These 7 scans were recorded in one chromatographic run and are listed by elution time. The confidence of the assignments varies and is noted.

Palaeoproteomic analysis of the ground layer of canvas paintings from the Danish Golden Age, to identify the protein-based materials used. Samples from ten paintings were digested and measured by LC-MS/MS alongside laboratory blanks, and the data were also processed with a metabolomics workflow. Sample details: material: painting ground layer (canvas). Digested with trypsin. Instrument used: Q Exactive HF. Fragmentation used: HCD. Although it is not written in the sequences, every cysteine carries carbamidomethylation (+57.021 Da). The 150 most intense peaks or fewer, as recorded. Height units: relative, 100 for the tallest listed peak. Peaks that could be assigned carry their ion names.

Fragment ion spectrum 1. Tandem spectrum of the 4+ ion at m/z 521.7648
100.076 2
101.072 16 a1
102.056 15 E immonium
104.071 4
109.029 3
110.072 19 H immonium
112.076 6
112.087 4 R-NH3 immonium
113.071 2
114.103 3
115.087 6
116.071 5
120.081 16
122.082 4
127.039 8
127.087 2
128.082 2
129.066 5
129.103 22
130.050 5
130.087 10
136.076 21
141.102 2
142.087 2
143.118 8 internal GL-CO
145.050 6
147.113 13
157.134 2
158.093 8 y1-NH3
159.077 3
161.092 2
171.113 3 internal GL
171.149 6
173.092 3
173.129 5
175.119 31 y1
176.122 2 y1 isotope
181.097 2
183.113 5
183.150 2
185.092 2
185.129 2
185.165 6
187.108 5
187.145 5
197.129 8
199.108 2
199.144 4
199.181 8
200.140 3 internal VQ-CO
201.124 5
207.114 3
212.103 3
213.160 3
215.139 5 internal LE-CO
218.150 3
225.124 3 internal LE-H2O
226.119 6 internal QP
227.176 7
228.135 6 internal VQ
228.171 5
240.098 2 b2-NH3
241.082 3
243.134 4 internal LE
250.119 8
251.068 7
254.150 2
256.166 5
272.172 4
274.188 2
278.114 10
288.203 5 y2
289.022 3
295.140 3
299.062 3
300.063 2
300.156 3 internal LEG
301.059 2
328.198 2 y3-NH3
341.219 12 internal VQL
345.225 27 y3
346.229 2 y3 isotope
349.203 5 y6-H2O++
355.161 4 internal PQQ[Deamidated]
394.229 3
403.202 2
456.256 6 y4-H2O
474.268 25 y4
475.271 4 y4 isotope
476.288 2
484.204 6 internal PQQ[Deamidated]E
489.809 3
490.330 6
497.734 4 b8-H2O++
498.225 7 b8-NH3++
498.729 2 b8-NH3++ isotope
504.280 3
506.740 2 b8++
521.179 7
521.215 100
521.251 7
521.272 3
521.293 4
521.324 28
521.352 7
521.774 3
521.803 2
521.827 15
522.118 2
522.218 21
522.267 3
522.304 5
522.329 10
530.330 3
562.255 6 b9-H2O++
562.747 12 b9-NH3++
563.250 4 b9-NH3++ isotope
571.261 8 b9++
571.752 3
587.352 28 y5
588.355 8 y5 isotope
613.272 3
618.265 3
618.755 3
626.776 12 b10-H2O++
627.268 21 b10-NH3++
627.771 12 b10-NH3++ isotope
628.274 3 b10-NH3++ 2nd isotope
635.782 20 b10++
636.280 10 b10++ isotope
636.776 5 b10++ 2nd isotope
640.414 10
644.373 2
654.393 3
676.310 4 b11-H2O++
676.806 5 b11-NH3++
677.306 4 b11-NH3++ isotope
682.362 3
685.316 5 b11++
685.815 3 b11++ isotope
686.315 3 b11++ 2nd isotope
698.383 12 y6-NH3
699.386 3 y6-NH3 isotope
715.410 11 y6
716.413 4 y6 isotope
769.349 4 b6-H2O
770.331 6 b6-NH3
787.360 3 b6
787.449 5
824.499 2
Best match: QQQHHQPQQ[Deamidated]EVQLEGLR
Probability: 45%
Runners-up: QQQHHQPQ[Deamidated]QEVQLEGLR [35%]; QQ[Deamidated]QHHQPQQEVQLEGLR [5%]
Observed mass: 2083.030 Da

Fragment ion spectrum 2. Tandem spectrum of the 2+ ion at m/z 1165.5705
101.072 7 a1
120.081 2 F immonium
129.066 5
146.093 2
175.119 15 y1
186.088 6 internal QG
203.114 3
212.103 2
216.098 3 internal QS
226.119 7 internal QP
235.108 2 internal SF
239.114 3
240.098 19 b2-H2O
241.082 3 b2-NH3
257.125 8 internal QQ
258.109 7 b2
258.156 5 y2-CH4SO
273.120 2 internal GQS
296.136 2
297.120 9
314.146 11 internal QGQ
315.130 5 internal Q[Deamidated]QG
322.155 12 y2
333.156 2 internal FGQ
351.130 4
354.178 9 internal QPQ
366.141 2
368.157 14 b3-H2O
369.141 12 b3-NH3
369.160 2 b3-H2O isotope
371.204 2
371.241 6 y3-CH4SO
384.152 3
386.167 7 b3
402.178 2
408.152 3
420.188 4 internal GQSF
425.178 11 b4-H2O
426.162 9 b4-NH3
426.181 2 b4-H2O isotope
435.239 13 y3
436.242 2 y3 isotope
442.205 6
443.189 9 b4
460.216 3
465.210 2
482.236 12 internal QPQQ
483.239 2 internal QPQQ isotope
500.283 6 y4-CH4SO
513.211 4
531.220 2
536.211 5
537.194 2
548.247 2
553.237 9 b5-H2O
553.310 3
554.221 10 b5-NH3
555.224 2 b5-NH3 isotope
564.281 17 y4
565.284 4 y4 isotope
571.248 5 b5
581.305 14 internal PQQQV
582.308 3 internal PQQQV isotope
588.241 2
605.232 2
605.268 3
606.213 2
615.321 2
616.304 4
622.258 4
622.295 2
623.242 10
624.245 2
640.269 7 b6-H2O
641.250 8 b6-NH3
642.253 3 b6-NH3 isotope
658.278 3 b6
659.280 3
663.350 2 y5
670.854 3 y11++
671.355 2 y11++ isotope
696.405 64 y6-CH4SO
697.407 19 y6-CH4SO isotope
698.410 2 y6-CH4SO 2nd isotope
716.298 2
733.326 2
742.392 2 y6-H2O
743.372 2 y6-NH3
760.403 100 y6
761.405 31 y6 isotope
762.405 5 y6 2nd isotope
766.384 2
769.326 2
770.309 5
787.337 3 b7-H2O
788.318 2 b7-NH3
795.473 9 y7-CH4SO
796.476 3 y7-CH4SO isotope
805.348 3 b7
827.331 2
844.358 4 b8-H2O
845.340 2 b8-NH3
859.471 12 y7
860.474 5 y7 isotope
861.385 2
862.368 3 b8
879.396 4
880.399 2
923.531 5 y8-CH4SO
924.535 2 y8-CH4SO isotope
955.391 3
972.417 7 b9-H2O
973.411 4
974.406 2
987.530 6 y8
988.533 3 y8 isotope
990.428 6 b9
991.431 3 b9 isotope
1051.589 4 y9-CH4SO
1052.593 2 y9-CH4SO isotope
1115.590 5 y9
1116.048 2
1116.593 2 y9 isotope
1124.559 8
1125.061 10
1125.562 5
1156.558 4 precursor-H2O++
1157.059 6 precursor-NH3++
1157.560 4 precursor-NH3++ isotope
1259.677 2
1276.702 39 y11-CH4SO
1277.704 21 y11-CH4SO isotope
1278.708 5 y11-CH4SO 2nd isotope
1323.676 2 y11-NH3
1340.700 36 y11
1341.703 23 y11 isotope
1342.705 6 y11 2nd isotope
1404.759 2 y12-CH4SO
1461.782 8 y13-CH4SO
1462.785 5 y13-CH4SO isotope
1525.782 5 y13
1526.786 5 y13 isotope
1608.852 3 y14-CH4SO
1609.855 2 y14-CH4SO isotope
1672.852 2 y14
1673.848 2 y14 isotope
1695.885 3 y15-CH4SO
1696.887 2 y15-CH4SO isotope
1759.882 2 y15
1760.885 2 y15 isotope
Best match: QQ[Deamidated]QGQSFGQPQQQVPVEIM[Oxidation]R
Probability: 50%
Runners-up: QQQ[Deamidated]GQSFGQPQQQVPVEIM[Oxidation]R [45%]; Q[Deamidated]QQGQSFGQPQQQVPVEIM[Oxidation]R [5%]
Observed mass: 2329.126 Da

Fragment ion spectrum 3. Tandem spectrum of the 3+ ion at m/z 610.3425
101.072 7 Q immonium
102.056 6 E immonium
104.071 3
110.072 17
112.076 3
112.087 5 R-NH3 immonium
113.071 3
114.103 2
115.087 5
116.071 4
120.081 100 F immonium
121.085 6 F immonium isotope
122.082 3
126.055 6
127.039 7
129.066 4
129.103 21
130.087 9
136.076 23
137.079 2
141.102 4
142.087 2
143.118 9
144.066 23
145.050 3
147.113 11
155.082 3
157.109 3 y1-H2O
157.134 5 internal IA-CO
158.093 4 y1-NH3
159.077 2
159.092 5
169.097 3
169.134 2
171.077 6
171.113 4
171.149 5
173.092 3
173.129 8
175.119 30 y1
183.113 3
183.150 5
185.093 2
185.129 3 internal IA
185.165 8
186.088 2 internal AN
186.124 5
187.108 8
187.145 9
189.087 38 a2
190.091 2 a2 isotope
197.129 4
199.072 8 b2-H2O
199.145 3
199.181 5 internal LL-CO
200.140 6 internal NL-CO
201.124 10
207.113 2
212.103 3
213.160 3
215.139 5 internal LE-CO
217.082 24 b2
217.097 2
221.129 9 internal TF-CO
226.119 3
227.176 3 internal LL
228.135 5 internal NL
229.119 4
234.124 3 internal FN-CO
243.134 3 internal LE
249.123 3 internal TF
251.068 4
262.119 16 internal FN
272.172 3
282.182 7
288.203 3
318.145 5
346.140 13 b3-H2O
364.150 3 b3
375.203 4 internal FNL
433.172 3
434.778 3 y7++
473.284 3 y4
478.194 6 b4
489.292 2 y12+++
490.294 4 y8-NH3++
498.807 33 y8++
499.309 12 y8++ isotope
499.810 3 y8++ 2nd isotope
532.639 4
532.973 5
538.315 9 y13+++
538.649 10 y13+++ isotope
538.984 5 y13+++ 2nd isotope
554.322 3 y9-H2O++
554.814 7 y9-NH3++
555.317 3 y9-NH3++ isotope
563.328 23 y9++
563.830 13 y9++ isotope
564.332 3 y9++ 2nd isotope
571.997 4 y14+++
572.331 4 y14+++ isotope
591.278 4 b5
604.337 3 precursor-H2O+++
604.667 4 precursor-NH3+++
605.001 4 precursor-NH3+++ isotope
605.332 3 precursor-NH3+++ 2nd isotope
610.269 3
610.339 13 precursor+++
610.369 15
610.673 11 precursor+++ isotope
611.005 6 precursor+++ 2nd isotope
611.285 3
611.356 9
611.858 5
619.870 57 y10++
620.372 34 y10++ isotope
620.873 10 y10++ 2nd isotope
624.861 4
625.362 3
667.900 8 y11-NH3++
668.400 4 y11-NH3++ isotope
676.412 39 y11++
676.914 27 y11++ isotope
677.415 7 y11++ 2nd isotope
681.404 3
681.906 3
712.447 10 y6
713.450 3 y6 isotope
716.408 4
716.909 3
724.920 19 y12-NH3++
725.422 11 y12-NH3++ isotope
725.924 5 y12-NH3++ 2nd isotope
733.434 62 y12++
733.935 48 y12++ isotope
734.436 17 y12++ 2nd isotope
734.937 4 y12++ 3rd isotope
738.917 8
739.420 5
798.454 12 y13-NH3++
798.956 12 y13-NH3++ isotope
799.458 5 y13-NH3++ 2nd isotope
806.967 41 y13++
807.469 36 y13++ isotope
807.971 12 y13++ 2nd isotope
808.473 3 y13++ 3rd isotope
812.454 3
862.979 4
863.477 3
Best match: DTFNLLEQRPK[Methyl]IANR
Probability: 85%
Runners-up: something unlisted [15%]
Elemental formula: C80H133N25O24; Explained intensity: 72%; Observed mass: 1828.006 Da

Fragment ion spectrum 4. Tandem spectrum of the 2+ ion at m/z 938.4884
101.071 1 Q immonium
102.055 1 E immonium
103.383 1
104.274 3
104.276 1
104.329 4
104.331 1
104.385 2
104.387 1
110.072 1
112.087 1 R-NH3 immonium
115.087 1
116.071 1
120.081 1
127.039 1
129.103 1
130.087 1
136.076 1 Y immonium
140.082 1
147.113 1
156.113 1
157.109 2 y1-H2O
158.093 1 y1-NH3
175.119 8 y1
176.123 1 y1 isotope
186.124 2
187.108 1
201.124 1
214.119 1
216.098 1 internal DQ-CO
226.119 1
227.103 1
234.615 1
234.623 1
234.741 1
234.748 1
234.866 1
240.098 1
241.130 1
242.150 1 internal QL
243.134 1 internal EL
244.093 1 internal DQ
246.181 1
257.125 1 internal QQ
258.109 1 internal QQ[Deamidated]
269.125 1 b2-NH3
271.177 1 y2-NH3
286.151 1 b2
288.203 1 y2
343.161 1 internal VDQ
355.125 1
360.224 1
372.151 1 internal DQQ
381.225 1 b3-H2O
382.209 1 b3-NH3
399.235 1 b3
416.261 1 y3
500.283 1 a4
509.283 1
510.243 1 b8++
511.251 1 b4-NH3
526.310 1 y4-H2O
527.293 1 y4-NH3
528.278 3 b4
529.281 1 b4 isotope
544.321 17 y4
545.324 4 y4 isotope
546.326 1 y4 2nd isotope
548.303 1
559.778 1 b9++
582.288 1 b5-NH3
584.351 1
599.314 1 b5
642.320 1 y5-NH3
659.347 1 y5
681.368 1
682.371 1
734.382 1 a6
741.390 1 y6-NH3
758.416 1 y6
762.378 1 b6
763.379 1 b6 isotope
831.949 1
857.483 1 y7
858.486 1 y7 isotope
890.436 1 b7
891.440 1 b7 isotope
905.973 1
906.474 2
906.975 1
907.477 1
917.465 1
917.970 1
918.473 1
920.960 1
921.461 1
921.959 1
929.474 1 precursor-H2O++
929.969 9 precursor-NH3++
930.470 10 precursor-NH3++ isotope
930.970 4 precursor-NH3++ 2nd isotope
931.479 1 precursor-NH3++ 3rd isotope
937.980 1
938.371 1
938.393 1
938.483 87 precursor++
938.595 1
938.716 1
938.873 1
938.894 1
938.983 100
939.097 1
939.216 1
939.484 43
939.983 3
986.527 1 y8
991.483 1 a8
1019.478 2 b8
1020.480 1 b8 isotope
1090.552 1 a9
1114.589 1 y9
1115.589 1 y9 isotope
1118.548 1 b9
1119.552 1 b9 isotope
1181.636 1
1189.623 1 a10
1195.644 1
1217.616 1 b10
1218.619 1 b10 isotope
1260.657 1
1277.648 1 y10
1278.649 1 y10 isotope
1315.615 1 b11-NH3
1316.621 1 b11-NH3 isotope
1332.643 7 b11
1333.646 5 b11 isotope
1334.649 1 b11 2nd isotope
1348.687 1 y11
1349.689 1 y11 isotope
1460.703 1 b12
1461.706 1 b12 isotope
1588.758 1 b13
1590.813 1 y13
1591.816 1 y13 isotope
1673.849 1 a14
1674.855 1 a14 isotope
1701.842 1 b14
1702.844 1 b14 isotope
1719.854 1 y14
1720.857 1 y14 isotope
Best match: RELEAYQQ[Deamidated]VVDQQLR
Probability: 99%
Runners-up: none close
Elemental formula: C80H130N24O28; Explained intensity: 52%; Observed mass: 1874.962 Da

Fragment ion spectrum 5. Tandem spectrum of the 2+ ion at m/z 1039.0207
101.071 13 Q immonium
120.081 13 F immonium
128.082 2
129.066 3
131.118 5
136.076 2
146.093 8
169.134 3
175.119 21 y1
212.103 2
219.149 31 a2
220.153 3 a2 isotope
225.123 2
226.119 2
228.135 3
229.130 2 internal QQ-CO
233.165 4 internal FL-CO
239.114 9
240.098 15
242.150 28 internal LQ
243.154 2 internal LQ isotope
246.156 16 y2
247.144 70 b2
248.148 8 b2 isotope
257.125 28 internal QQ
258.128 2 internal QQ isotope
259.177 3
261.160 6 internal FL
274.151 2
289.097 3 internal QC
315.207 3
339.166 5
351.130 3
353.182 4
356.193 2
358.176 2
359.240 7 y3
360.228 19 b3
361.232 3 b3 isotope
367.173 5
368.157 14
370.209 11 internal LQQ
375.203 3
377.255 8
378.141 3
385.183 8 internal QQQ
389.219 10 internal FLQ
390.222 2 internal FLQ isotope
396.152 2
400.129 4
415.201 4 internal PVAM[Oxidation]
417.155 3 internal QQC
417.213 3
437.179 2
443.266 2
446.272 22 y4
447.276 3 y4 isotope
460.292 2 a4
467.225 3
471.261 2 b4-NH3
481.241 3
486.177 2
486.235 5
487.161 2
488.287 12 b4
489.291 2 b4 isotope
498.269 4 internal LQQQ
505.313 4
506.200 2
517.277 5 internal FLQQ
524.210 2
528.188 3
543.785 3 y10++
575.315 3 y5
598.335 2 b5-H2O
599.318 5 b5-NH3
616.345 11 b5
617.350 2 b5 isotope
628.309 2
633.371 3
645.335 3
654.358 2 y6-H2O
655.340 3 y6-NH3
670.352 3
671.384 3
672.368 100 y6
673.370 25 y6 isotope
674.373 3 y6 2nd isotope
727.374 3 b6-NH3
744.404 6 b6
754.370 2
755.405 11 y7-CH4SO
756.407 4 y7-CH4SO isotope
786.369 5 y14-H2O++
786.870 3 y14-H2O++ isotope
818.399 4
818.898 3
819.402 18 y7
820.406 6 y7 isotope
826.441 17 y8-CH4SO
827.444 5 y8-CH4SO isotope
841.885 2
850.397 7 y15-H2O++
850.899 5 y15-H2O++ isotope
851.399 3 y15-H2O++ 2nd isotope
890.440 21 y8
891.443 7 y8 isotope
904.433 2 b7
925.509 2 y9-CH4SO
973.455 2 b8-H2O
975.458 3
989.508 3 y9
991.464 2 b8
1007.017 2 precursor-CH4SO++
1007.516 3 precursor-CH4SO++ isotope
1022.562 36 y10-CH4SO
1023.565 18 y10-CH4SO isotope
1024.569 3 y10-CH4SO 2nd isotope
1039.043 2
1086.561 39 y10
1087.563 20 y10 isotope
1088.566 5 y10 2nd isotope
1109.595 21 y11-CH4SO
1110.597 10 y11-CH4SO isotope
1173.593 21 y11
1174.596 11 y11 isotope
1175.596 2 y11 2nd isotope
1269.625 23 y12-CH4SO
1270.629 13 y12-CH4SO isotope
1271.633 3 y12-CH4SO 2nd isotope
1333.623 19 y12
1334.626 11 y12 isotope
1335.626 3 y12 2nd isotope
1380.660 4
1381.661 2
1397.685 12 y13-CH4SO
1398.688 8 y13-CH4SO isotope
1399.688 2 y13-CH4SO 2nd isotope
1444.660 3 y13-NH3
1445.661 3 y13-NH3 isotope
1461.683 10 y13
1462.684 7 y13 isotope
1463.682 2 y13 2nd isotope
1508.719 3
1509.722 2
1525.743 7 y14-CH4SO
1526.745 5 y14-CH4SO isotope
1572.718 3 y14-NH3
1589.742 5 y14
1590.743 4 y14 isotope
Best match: VFLQQQCSPVAM[Oxidation]PQ[Deamidated]SLAR
Probability: 99%
Runners-up: none close
Elemental formula: C89H145N25O28S2; Explained intensity: 84%; Observed mass: 2076.027 Da

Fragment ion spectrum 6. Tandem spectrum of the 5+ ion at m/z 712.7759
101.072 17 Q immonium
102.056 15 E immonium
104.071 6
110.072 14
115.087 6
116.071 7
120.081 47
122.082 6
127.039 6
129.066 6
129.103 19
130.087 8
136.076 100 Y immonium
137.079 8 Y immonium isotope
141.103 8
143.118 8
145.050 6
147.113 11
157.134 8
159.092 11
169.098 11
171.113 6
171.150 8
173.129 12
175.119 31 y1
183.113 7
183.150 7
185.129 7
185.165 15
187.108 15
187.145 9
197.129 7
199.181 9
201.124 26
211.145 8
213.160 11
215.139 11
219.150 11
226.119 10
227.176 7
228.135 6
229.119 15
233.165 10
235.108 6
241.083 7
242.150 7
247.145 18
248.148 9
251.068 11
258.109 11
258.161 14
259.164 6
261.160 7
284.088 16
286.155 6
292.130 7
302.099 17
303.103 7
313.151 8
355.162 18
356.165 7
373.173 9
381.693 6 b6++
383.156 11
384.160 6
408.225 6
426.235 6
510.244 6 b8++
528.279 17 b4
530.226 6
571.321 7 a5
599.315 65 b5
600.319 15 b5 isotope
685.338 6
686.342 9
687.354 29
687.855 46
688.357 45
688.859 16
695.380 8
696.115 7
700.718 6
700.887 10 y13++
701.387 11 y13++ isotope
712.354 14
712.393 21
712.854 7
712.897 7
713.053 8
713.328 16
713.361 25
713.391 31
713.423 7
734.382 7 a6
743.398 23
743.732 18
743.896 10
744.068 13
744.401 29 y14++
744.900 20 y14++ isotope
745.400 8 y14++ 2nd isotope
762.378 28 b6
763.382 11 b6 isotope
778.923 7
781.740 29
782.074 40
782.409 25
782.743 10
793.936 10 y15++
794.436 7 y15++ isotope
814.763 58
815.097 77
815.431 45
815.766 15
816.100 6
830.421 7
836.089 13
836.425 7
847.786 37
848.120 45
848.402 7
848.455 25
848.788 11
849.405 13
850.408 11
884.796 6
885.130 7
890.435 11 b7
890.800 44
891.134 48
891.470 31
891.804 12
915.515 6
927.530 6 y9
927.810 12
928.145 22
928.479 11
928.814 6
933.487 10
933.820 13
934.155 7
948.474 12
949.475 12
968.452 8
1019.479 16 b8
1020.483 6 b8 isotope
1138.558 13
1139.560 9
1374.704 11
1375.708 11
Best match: RELEAYQQ[Deamidated]VVDQQLRDVSPGYRPITVSPGTR picked at isotope +1
Probability: 80%
Runners-up: something unlisted [20%]
Observed mass: 3558.843 Da (M+1 peak)

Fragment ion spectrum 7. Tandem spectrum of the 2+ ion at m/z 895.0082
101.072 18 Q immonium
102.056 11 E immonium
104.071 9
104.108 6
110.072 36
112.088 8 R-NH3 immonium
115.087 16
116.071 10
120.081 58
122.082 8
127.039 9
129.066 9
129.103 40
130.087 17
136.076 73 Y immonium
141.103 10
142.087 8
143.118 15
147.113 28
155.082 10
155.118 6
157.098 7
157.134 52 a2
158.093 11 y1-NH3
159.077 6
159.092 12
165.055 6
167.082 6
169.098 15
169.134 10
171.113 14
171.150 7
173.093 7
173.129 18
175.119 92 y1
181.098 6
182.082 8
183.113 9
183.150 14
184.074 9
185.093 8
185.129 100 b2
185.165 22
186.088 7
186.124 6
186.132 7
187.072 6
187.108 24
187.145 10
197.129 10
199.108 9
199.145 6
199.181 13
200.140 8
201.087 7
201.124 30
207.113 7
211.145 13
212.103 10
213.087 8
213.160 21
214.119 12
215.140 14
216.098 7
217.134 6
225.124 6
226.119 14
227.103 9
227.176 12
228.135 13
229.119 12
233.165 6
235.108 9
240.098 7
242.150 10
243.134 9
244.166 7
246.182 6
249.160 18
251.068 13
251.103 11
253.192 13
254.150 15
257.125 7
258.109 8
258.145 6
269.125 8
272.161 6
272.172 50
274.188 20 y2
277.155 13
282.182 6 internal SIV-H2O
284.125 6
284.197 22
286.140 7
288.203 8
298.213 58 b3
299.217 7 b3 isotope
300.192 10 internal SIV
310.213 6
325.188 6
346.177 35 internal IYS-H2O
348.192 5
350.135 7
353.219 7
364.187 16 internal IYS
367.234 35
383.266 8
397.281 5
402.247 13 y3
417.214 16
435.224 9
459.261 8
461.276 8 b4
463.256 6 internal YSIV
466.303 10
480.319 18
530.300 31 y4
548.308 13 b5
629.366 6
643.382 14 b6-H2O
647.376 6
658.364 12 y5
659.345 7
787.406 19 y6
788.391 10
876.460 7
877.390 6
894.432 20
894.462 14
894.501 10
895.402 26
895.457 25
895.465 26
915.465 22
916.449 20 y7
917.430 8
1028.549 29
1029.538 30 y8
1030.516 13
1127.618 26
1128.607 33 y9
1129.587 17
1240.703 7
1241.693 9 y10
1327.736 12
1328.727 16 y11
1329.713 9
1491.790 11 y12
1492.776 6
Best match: AIIYSIVLQ[Deamidated]EQQQVR
Probability: 65%
Runners-up: AIIYSIVLQEQQQVR picked at isotope +1 [20%]; something unlisted [15%]
Observed mass: 1788.002 Da